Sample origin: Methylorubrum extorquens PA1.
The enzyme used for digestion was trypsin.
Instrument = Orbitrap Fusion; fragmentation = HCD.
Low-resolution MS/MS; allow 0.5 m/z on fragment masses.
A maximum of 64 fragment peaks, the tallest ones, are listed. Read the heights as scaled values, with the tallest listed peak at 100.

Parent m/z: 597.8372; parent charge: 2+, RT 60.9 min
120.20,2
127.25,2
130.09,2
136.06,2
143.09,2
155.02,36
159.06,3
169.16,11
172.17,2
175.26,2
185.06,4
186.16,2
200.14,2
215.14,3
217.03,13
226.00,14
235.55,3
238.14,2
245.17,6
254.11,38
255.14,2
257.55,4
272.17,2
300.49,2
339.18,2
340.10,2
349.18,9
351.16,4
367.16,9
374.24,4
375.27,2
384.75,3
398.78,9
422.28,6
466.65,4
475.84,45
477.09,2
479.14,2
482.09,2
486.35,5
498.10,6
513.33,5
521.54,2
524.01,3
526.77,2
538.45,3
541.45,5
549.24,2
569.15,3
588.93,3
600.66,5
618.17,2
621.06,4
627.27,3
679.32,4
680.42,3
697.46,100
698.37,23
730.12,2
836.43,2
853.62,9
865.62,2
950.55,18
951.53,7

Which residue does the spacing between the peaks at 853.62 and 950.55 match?
The residue matching the gap of 96.93 is proline (P), residue mass 97.05.

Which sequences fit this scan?
LMPGVPSPLAGR
Match confidence: 0.99
Competing matches: nothing close

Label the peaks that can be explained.
215.14 -> y2-17, 217.03 -> a2, 245.17 -> b2, 349.18 -> y7(2+), 398.78 -> y8(2+), 475.84 -> y10(2+), 513.33 -> y5, 541.45 -> y11(2+), 588.93 -> precursor-18(2+), 679.32 -> y7-18, 697.46 -> y7, 698.37 -> y7 iso1, 836.43 -> y9-17, 853.62 -> y9, 950.55 -> y10, 951.53 -> y10 iso1